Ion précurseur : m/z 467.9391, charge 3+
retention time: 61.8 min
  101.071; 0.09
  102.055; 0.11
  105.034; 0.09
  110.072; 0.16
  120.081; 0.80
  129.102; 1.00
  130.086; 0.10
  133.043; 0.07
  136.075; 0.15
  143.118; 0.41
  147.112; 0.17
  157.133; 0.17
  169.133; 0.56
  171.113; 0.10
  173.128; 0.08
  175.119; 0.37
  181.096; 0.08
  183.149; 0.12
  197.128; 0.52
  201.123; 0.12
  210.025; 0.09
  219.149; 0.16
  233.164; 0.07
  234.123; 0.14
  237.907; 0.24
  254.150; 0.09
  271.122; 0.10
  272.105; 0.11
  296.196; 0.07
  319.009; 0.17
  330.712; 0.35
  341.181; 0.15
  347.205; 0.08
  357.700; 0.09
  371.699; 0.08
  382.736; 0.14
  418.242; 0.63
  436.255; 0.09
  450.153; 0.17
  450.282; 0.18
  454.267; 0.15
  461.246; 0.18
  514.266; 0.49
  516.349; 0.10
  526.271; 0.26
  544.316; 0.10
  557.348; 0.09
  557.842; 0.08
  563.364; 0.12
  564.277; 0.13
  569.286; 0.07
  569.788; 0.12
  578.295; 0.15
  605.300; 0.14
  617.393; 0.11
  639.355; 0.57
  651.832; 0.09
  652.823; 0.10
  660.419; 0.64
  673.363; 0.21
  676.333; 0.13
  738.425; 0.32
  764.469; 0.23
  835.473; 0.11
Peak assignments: 175.12 y1; 450.28 y3; 563.36 y4; 660.42 y5; 330.71 y5++; 557.35 y9++; 371.70 b6++; 271.12 b2-H2O; 272.11 b2-NH3; 133.04 a1; 341.18 internal-KPD; 454.27 internal-PDKL; 120.08 imm. F
Top hit: C[Carbamidomethyl]KPDKLPLFKR (prob. 0.98)
PTMs: carbamidomethylation on C1
Monoisotopic mass: 1400.7962 Da
Intensity explained: 24%
Organism: Homo sapiens
Neutral mass: 1400.795 Da

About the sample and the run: Organisms in this study: Homo sapiens and Mus musculus. The peptides result from digestion with trypsin. Instrument | Q Exactive.